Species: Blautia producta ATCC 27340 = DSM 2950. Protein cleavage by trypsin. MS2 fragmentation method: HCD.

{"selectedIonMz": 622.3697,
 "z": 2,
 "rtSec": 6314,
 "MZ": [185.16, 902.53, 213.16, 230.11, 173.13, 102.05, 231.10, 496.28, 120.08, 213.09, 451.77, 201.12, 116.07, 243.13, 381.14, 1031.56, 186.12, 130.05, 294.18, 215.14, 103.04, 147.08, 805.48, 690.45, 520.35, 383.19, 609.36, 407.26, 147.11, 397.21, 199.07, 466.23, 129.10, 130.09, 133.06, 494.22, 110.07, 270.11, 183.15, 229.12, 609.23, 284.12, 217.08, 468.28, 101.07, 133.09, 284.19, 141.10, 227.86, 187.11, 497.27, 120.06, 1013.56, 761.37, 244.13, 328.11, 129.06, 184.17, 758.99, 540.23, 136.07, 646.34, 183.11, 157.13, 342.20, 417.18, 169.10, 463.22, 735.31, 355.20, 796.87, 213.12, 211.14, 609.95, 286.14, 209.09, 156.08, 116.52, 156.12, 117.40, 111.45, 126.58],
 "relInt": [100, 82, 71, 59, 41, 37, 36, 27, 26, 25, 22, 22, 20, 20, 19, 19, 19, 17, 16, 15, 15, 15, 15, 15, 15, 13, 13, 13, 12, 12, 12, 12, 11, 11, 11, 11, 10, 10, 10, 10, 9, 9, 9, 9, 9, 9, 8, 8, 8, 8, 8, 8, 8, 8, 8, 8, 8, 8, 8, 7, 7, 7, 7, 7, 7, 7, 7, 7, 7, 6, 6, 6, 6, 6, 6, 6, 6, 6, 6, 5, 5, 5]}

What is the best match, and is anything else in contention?
VLEPDGLLIFK, probability 99%

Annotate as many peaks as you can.
mz,ion
147.11,y1
294.18,y2
407.26,y3
520.35,y4
690.45,y6
805.48,y7
902.53,y8
451.77,y8^2
1031.56,y9
213.16,b2
342.20,b3
129.10,y1-H2O
130.09,y1-NH3
1013.56,y9-H2O
185.16,a2
270.11,int. PDG
284.19,int. GLL
286.14,int. DGL
383.19,int. PDGL
496.28,int. PDGLL
609.36,int. PDGLLI
102.05,E immonium
120.08,F immonium

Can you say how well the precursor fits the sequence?
Calculated m/z: 622.3685; error: +2.0 ppm.

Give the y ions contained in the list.
y1, y2, y3, y4, y6, y7, y8 and y9.